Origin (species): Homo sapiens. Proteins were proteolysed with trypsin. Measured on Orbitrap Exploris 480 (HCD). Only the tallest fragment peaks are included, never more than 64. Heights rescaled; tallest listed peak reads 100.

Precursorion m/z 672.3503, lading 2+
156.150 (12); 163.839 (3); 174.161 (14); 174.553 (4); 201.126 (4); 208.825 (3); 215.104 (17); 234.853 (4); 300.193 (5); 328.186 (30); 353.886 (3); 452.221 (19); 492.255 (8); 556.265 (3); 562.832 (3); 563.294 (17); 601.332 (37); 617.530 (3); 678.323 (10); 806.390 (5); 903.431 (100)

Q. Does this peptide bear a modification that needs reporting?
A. None to report.

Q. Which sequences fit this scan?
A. VDLLPQDAPGYR (confidence 99%)

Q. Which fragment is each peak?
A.
215.104 → b(2)
300.193 → a(3)
328.186 → b(3)
452.221 → y(8) 2+
492.255 → y(4)
563.294 → y(5)
678.323 → y(6)
806.390 → y(7)
903.431 → y(8)